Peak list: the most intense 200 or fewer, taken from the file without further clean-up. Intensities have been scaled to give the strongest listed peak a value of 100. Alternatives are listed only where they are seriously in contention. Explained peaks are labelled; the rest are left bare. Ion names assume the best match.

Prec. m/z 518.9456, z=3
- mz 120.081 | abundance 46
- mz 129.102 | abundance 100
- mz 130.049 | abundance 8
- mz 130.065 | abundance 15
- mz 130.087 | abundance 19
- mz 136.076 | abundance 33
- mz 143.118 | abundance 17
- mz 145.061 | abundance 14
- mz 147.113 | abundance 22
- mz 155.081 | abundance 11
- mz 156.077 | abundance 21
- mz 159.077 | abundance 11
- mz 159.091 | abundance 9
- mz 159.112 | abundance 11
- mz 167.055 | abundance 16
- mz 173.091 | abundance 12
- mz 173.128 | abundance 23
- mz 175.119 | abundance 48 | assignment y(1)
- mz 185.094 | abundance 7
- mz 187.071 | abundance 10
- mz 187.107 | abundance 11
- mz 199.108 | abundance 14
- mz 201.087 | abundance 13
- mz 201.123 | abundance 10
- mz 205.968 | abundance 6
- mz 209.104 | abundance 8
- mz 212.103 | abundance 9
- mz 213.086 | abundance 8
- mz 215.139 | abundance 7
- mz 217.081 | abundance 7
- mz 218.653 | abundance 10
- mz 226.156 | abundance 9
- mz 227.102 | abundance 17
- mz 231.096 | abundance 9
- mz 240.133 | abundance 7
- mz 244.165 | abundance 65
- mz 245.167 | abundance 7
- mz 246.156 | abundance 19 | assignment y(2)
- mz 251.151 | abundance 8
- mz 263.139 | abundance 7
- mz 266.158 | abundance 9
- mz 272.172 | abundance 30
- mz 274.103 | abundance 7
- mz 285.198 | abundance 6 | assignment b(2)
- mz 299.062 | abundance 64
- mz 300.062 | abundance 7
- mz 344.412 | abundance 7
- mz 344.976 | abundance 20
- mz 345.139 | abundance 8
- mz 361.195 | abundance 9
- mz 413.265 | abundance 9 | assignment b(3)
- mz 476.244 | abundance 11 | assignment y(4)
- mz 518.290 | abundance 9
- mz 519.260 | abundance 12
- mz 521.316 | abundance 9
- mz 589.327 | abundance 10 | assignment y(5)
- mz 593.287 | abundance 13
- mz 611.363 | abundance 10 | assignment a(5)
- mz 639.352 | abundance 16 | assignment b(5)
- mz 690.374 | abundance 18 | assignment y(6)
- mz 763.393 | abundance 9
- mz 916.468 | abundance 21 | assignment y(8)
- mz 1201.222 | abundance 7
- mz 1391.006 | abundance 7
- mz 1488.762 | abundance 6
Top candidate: RKQPEPETLTEAR
Confidence: 0.99
Mods: none
Chemical formula: C65H111N21O23
Theoretical neutral mass: 1553.8162 Da
Explained intensity: 16%
Precursor neutral mass: 1553.815 Da

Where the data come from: Recorded for this sample: material: conidial surface peptides (trypsin shaving); medium: potato dextrose agar. Enzyme used for proteolysis: trypsin. Acquired on Q Exactive HF.